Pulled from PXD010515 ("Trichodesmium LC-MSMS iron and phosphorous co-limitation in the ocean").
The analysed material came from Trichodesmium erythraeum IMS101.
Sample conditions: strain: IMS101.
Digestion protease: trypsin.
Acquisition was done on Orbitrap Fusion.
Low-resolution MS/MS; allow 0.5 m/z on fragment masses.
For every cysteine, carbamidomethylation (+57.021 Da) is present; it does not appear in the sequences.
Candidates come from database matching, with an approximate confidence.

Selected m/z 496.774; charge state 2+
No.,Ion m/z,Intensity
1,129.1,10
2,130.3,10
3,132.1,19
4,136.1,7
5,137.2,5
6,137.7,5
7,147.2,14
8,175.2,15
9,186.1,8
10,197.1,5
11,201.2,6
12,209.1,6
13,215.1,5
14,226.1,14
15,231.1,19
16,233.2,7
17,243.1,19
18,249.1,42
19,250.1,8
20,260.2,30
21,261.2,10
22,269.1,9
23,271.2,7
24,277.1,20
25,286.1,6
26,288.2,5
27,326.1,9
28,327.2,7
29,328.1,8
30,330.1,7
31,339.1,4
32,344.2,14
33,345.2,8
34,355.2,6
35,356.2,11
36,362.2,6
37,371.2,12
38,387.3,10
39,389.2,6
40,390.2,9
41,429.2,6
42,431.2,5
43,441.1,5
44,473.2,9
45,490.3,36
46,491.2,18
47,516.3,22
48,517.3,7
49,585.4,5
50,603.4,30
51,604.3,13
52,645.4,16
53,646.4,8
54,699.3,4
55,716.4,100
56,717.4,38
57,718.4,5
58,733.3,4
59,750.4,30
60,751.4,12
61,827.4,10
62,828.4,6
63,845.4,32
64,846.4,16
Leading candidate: NQFITEIK
Reliability: high
Chemical formula: C45H73N11O14 | Backbone bonds with an ion: 6 of 7 | From protein: TauD/TfdA-like domain-containing protein (Tery_3124, Q10ZR8) | Location: 121-128 | Species: Trichodesmium erythraeum | Observed mass: 991.533 Da | Order not shown by the fragments: N1-Q2
Assignments:
y1-H2O	129.1
y1	147.2
a2	215.1
b2-NH3	226.1
b2	243.1
y2	260.2
a3	362.2
y3-H2O	371.2
y3	389.2
b3	390.2
y4-NH3	473.2
y4	490.3
y5-H2O	585.4
y5	603.4
b6-NH3	716.4
b6-NH3 isotope	717.4
b6	733.3
y6	750.4
y6 isotope	751.4